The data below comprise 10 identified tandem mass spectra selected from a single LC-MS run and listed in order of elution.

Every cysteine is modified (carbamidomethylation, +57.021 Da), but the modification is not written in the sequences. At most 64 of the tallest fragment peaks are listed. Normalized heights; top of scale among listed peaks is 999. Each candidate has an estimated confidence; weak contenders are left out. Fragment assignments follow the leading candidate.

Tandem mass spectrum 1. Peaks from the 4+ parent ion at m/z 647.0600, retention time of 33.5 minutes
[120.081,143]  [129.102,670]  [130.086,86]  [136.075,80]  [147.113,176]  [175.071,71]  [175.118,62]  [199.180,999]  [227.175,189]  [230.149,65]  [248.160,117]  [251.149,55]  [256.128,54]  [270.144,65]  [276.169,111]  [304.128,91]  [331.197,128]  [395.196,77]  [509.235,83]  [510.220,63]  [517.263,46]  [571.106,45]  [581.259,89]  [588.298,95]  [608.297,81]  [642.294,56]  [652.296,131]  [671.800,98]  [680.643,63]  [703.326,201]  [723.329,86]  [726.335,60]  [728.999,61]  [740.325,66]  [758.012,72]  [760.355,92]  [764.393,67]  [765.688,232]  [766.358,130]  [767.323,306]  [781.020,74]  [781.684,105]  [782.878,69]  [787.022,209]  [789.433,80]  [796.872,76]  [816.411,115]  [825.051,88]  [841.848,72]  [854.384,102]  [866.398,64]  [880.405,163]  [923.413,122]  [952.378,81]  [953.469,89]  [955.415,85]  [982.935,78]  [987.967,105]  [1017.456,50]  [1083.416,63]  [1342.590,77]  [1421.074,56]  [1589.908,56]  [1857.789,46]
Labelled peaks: 147.113 y1 +K, 248.160 y2 +T, 395.196 y3 +M[+15.9949], 510.220 y4 +D, 581.259 y5 +A, 652.296 y6 +A, 767.323 y7 +D, 880.405 y8 +L, 1017.456 y9 +H, 509.235 y9²⁺, 955.415 y16²⁺, 728.999 y18³⁺ +FK, 758.012 y19³⁺ +S, 787.022 y20³⁺ +S, 227.175 b2 +II, 129.102 y1-H2O, 130.086 y1-NH3, 230.149 y2-H2O, 331.197 y3-CH4SO, 517.263 y5-CH4SO, 588.298 y6-CH4SO, 703.326 y7-CH4SO, 816.411 y8-CH4SO, 953.469 y9-CH4SO, 923.413 y16-CH4SO²⁺, 199.180 a2, 175.071 internal SS, 251.149 internal HL, 276.169 internal FK, 120.081 immonium F, 136.075 immonium Y
Best hit: IISSFKNKEDQYDHLDAADM[+15.9949]TK
How sure: secure, 99%
Mods: oxidation on M20
Molecular formula: C111H173N29O40S
Calculated monoisotopic mass: 2584.2115 Da
Taxon: Homo sapiens

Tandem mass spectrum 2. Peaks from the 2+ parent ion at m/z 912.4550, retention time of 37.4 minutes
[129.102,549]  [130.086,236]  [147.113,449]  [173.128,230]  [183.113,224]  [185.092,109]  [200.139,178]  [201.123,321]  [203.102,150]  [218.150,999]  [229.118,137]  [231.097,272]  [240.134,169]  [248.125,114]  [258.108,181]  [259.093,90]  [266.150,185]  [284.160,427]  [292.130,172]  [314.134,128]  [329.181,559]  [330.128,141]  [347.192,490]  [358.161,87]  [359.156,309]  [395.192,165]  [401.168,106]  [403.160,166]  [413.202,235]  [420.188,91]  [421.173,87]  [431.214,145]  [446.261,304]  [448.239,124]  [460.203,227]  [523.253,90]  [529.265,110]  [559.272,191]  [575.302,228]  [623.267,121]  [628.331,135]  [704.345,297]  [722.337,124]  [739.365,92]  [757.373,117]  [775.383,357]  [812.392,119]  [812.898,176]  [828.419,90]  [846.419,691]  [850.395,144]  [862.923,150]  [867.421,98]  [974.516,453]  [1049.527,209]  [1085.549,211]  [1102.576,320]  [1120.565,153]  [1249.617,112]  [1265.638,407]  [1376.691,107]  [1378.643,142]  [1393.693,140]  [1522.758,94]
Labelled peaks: 147.113 y1 +K, 218.150 y2 +A, 347.192 y3 +E, 446.261 y4 +V, 575.302 y5 +E, 704.345 y6 +E, 775.383 y7 +A, 846.419 y8 +A, 974.516 y9 +K, 1102.576 y10 +Q, 1265.638 y11 +Y, 1393.693 y12 +Q, 812.392 y14²⁺ +TE, 862.923 y15²⁺ +T, 201.123 b2 +VT, 431.214 b4 +TE, 559.272 b5 +Q, 722.337 b6 +Y, 850.395 b7 +Q, 1049.527 b9 +KA, 1120.565 b10 +A, 1249.617 b11 +E, 1378.643 b12 +E, 739.365 b13²⁺ +V, 129.102 y1-H2O, 130.086 y1-NH3, 200.139 y2-H2O, 329.181 y3-H2O, 757.373 y7-H2O, 1085.549 y10-NH3, 183.113 b2-H2O, 284.160 b3-H2O, 413.202 b4-H2O, 173.128 a2, 185.092 internal TT-H2O, 203.102 internal TT, 229.118 internal EV, 231.097 internal TE, 258.108 internal EQ, 259.093 internal EE, 292.130 internal QY, 330.128 internal AEE, 358.161 internal EEV, 359.156 internal TEQ, 401.168 internal AAEE, 403.160 internal EQY-H2O, 420.188 internal QYQ, 421.173 internal EQY, 460.203 internal TTEQ, 812.898 y14²⁺ iso1
Best hit: VTTEQYQKAAEEVEAK
How sure: secure, 99%
Mods: none
Molecular formula: C78H126N20O30
Calculated monoisotopic mass: 1822.8949 Da
Taxon: Homo sapiens

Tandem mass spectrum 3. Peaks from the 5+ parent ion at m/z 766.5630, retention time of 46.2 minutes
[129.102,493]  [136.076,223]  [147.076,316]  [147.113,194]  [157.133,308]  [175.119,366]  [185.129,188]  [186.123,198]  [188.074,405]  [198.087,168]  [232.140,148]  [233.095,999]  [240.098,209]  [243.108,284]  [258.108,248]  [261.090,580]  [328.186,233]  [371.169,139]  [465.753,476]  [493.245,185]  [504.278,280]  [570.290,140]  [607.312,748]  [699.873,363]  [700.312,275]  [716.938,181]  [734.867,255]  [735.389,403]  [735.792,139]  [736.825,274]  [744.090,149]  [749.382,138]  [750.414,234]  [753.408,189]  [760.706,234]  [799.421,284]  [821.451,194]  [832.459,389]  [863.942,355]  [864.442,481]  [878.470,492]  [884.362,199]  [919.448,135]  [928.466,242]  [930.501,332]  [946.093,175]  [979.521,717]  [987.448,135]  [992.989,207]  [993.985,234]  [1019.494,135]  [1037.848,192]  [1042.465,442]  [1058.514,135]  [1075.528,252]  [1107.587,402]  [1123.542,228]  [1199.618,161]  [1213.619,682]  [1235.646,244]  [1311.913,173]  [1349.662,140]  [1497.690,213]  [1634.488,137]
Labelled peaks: 175.119 y1 +R, 232.140 y2 +G, 930.501 y8, 465.753 y8²⁺, 1213.619 y11 +PGE, 607.312 y11²⁺, 699.873 y13²⁺ +GK, 735.389 y14²⁺ +A, 799.421 y15²⁺ +Q, 863.942 y16²⁺ +E, 928.466 y17²⁺ +E, 992.989 y18²⁺ +E, 1075.528 y28³⁺, 261.090 b2 +ME, 987.448 b17²⁺, 919.448 y17-H2O²⁺, 233.095 a2, 864.442 y16²⁺ iso1
Best hit: MEGGTENDLRILEQEEEEEQAGKPGEPSKKEEGR
How sure: probable, 90%
Mods: none
Molecular formula: C156H254N46O64S
Calculated monoisotopic mass: 3827.7756 Da
Taxon: Homo sapiens

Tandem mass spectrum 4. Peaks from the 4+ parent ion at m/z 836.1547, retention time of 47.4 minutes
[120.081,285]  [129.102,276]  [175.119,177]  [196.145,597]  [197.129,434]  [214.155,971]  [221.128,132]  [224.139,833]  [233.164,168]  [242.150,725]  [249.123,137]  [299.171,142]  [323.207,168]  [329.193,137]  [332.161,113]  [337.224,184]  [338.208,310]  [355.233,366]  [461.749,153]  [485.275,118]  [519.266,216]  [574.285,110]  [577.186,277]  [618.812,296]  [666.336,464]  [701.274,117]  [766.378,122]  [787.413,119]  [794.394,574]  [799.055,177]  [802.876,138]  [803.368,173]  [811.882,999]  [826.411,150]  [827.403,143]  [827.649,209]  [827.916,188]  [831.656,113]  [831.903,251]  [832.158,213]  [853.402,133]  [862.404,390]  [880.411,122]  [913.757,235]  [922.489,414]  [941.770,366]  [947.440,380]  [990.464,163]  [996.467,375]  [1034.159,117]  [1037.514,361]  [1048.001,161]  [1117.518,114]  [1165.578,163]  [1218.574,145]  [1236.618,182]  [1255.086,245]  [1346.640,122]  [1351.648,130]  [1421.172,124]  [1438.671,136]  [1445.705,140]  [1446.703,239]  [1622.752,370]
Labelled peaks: 175.119 y1 +R, 519.266 y4 +GTW, 666.336 y5 +F, 794.394 y6 +Q, 922.489 y7 +K, 461.749 y7²⁺, 1037.514 y8 +D, 1165.578 y9 +Q, 1236.618 y10 +A, 618.812 y10²⁺, 1351.648 y11 +D, 1438.671 y12 +S, 1622.752 y14 +PS, 811.882 y14²⁺, 862.404 y15²⁺ +T, 1048.001 y18²⁺ +ENK, 1255.086 y22²⁺, 913.757 y24³⁺ +TE, 947.440 y25³⁺ +T, 996.467 y26³⁺ +F, 1034.159 y27³⁺ +I, 242.150 b2 +QL, 355.233 b3 +I, 574.285 y9-H2O²⁺, 802.876 y14-H2O²⁺, 803.368 y14-NH3²⁺, 853.402 y15-H2O²⁺, 224.139 b2-H2O, 337.224 b3-H2O, 338.208 b3-NH3, 485.275 b4-NH3, 214.155 a2, 831.656 p-H2O⁴⁺, 831.903 p-NH3⁴⁺, 221.128 internal FT-CO, 249.123 internal FT, 120.081 immonium F, 832.158 p-NH3⁴⁺ iso1
Best hit: QLIFTTEDNGKENKTPSSDAQDKQFGTWR
How sure: secure, 99%
Mods: none
Molecular formula: C144H221N41O51
Calculated monoisotopic mass: 3340.5960 Da
Taxon: Homo sapiens

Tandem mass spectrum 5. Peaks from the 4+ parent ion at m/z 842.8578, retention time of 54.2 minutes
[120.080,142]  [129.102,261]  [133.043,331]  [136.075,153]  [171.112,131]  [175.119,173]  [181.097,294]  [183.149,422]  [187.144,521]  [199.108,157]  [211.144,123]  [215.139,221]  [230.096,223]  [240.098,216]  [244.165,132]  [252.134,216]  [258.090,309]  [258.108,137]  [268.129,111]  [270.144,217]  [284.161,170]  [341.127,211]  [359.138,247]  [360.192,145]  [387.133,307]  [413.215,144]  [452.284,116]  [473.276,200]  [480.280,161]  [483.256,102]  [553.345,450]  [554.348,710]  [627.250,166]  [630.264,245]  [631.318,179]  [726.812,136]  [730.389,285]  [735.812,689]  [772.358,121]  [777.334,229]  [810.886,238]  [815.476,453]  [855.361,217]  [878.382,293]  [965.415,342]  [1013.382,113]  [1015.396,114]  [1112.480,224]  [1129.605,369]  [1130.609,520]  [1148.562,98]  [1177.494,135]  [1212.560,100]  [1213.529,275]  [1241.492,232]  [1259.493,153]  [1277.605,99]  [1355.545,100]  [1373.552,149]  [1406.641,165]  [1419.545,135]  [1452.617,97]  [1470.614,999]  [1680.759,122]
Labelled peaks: 413.215 y3 +HEK, 630.264 y5 +GC, 777.334 y6 +F, 878.382 y7 +T, 965.415 y8 +S, 1112.480 y9 +F, 1213.529 y10 +T, 1373.552 y11 +C, 1470.614 y12 +P, 735.812 y12²⁺, 1680.759 y14 +PI, 258.108 b2 +EQ, 1259.493 b10, 1419.545 b11 +C, 129.102 y1-H2O, 1355.545 y11-H2O, 1452.617 y12-H2O, 726.812 y12-H2O²⁺, 240.098 b2-H2O, 387.133 b3-H2O, 1013.382 b8-H2O, 1241.492 b10-H2O, 252.134 internal PTA-H2O, 270.144 internal PTA, 359.138 internal M[+15.9949]PN, 480.280 internal PTAPI, 627.250 internal PNHYD, 120.080 immonium F, 133.043 immonium C(cam), 136.075 immonium Y
Best hit: EQM[+15.9949]PNHYDLDCPTAPIPCTFSTFGCHEK
How sure: probable, 90%
Mods: oxidation on M3
Molecular formula: C144H210N38O48S4
Calculated monoisotopic mass: 3367.4043 Da
Taxon: Homo sapiens

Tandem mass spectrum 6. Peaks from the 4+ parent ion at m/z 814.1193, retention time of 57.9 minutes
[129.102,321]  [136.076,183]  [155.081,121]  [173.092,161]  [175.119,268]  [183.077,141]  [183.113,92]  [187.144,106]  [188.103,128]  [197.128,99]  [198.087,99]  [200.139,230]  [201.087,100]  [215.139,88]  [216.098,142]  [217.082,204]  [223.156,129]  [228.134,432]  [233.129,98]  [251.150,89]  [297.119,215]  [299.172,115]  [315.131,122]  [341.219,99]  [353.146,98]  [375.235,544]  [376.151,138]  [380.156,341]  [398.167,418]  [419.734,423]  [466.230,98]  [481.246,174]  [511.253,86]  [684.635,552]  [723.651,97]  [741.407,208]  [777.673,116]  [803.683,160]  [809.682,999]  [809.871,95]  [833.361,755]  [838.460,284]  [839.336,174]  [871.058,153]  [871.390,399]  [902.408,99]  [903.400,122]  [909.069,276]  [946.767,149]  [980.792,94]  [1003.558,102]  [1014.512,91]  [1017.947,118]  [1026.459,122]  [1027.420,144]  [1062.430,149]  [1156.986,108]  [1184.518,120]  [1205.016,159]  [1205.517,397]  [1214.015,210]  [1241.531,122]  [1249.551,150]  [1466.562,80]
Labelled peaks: 175.119 y1 +R, 375.235 y3 +LS, 481.246 y7²⁺, 1026.459 y16²⁺, 684.635 y16³⁺, 1214.015 y19²⁺ +PYD, 809.682 y19³⁺, 1249.551 y20²⁺ +A, 833.361 y20³⁺, 871.058 y21³⁺ +L, 909.069 y22³⁺ +N, 946.767 y23³⁺ +L, 201.087 b2 +EA, 315.131 b3 +N, 902.408 y14-NH3²⁺, 1156.986 y18-NH3²⁺, 1205.016 y19-H2O²⁺, 1205.517 y19-NH3²⁺, 183.077 b2-H2O, 297.119 b3-H2O, 398.167 b4-H2O, 511.253 b5-H2O, 173.092 a2, 187.144 internal TL-CO, 188.103 internal NT-CO, 197.128 internal TL-H2O, 198.087 internal NT-H2O, 200.139 internal LN-CO, 215.139 internal TL, 216.098 internal NT, 228.134 internal LN, 299.172 internal NLA, 341.219 internal LNL, 376.151 internal PYD, 136.076 immonium Y, 871.390 y21³⁺ iso1
Best hit: EANTLNLAPYDACWNACRGDRWEDLSR
How sure: probable, 90%
Mods: only the fixed ones
Molecular formula: C137H205N43O46S2
Calculated monoisotopic mass: 3252.4465 Da
Taxon: Homo sapiens

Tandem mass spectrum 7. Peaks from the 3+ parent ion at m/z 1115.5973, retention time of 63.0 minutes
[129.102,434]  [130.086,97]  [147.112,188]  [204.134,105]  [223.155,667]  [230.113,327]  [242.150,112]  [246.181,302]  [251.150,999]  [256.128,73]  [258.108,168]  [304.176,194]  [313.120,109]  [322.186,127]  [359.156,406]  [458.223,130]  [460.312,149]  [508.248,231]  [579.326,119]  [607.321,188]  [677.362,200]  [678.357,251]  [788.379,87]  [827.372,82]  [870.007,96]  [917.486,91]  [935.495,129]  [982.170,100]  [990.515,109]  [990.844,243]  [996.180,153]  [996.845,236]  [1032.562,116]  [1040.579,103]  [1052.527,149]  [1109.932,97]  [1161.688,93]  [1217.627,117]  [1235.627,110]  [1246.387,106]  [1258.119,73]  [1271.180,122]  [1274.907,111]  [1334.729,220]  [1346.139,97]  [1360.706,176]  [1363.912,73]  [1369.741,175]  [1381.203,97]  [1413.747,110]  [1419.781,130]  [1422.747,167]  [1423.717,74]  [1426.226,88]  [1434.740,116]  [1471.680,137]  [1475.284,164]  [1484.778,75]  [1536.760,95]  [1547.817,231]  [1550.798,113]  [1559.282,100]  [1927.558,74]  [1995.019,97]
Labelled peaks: 147.112 y1 +K, 246.181 y2 +V, 460.312 y4 +TL, 870.007 y15²⁺, 1369.741 y23²⁺, 1547.817 y27²⁺, 251.150 b2 +HL, 322.186 b3 +A, 508.248 b5 +GE, 607.321 b6 +V, 678.357 b7 +A, 935.495 b9 +KE, 129.102 y1-H2O, 130.086 y1-NH3, 1475.284 y25-NH3²⁺, 304.176 b3-H2O, 917.486 b9-H2O, 1434.740 b25-NH3²⁺, 223.155 a2, 579.326 a6, 1109.932 p-NH3³⁺, 230.113 internal QE-CO, 242.150 internal LAG, 258.108 internal QE
Best hit: HLAGEVAKEWQELDDAEKVQREPLLTLVK
How sure: probable, 90%
Mods: none
Molecular formula: C149H242N40O47
Calculated monoisotopic mass: 3343.7776 Da
Taxon: Homo sapiens

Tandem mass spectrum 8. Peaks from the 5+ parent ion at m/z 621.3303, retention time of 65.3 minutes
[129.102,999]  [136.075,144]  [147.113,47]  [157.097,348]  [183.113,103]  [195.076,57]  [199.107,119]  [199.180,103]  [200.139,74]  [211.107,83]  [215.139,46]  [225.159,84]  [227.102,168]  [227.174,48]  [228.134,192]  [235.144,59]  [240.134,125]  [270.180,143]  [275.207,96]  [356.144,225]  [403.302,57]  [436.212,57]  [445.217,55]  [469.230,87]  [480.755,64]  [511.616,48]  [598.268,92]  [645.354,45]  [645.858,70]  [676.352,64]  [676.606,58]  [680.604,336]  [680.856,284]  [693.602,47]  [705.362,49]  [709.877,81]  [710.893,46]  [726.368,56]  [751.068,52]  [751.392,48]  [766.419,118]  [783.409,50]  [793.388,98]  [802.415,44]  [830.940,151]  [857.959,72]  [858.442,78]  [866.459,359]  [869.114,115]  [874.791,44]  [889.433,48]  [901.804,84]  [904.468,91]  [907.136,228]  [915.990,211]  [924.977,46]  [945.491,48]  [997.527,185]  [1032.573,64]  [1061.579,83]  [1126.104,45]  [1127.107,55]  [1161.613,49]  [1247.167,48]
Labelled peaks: 147.113 y1 +K, 275.207 y2 +K, 403.302 y3 +K, 904.468 y7, 1032.573 y8 +K, 1161.613 y9 +E, 645.354 y10²⁺ +K, 709.877 y11²⁺ +E, 766.419 y12²⁺ +I, 830.940 y13²⁺ +E, 866.459 y14²⁺ +A, 915.990 y15²⁺ +V, 997.527 y16²⁺ +Y, 1061.579 y17²⁺ +K, 1126.104 y18²⁺ +E, 751.068 y18³⁺, 1247.167 y20²⁺ +EI, 874.791 y21³⁺ +E, 907.136 y22³⁺ +P, 157.097 b1 +[+43.0058]-I, 270.180 b2 +L, 857.959 y14-NH3²⁺, 129.102 a1, 199.107 internal PE-CO, 200.139 internal LN-CO, 227.102 internal PE, 228.134 internal LN, 356.144 internal PEE, 469.230 internal PEEI, 598.268 internal PEEIE, 726.368 internal PEEIEK, 136.075 immonium Y, 645.858 y10²⁺ iso1
Best hit: [+43.0058]-ILNPEEIEKYVAEIEKEKEENEKKK
How sure: secure, 99%
Mods: carbamylation on the N-terminus
Molecular formula: C136H224N34O48
Calculated monoisotopic mass: 3101.6132 Da
Taxon: Homo sapiens

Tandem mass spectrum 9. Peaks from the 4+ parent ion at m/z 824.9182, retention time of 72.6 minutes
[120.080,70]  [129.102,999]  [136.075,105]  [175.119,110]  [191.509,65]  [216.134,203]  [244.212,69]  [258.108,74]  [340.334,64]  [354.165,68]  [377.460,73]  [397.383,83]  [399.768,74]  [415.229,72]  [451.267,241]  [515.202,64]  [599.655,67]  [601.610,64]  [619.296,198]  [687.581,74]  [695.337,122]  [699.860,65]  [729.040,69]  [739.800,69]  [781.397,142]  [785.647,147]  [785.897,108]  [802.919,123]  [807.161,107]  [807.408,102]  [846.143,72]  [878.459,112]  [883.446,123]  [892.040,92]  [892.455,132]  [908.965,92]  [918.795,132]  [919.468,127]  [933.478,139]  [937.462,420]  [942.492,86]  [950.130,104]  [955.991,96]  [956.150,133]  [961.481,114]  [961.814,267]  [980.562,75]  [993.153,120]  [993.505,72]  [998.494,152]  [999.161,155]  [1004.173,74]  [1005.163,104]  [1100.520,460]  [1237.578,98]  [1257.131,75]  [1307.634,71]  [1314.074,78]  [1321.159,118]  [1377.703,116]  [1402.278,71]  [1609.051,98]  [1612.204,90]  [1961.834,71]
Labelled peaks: 175.119 y1 +R, 451.267 y3 +LY, 695.337 y5 +ED, 937.462 y7 +IE, 1100.520 y8 +Y, 1237.578 y9 +H, 619.296 y9²⁺, 961.481 y22³⁺, 1004.173 y23³⁺ +Q, 807.161 y25⁴⁺ +SK, 415.229 b4, 120.080 immonium F, 136.075 immonium Y, 807.408 y25⁴⁺ iso1, 961.814 y22³⁺ iso1
Best hit: ASKQELETELERLKQEFHYIEEDLYR
How sure: probable, 90%
Mods: none
Molecular formula: C146H226N38O49
Calculated monoisotopic mass: 3295.6361 Da
Taxon: Homo sapiens

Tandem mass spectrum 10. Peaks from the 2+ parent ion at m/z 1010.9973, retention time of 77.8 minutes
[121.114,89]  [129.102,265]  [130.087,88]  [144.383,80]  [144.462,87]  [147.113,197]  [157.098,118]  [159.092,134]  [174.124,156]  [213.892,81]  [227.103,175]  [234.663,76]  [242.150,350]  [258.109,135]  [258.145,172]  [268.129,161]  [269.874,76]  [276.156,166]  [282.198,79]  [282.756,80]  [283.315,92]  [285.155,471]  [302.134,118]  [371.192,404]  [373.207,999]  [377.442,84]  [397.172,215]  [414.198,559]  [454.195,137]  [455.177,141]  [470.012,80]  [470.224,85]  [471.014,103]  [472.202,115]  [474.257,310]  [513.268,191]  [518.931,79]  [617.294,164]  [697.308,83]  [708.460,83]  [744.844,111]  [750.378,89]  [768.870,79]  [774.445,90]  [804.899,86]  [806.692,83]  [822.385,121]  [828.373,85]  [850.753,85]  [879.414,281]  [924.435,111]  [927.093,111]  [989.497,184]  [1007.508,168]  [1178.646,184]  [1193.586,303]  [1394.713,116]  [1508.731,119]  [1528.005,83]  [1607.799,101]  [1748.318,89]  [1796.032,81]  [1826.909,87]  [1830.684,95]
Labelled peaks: 147.113 y1 +K, 276.156 y2 +E, 373.207 y3 +P, 474.257 y4 +T, 879.414 y7 +EFE, 1007.508 y8 +K, 1193.586 y9 +W, 1508.731 y12 +DSL, 1607.799 y13 +V, 157.098 b1 +[+43.0058]-L, 285.155 b2 +Q, 414.198 b3 +E, 513.268 b4 +V, 130.087 y1-NH3, 258.145 y2-H2O, 989.497 y8-H2O, 924.435 y15-NH3²⁺, 268.129 b2-NH3, 397.172 b3-NH3, 129.102 a1, 227.103 internal PE, 258.109 internal QE, 302.134 internal VDS, 472.202 internal QEVD, 159.092 immonium W
Best hit: [+43.0058]-LQEVDSLWKEFETPEK
How sure: secure, 99%
Mods: carbamylation on the N-terminus
Molecular formula: C91H137N21O31
Calculated monoisotopic mass: 2019.9789 Da
Taxon: Homo sapiens

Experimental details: The sample was obtained from Homo sapiens. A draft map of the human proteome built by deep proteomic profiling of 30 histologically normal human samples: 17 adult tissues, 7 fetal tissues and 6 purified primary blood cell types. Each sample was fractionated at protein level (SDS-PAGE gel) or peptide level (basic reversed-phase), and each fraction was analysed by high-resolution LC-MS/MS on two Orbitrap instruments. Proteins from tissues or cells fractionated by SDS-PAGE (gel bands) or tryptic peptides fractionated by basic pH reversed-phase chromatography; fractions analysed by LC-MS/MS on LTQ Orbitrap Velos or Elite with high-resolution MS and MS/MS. Recorded for this sample: clinical group: histologically normal; time: fetal; material: ovary; extract: basic reversed-phase peptide fractionation; method: basic reversed-phase fractionation, LTQ Orbitrap Elite; fraction: 23. enzyme=trypsin. Method used for fragmentation: HCD.